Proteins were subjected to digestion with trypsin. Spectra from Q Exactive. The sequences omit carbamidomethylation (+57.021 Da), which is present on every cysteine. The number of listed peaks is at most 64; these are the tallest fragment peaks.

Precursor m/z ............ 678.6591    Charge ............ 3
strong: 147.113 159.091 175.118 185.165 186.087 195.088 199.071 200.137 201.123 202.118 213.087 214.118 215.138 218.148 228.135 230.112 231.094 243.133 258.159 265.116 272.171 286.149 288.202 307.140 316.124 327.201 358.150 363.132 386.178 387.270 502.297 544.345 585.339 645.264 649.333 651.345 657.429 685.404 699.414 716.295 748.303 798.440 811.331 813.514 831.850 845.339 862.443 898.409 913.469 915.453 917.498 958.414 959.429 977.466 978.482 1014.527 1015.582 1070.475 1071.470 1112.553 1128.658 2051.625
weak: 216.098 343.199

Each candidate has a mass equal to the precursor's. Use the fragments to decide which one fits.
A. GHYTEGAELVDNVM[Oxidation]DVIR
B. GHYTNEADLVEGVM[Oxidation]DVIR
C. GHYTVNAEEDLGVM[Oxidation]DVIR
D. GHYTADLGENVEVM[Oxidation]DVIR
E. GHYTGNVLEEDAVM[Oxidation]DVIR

GHYTEGAELVDNVM[Oxidation]DVIR, candidate A. Matched b and y ions by option: 12 for A, 7 for B, 7 for C, 8 for D and 7 for E.

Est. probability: 0.99
Fragment assignments: b8+ = 845.339 | y8+ = 977.466 | y5+ = 649.333 | y8-CH4SO+ = 913.469 | y1+ = 175.118 | y4+ = 502.297 | b3+ = 358.150 | y7-CH4SO+ = 798.440 | b7+ = 716.295 | y2+ = 288.202 | b2+ = 195.088 | y7+ = 862.443 | y3+ = 387.270 | b6+ = 645.264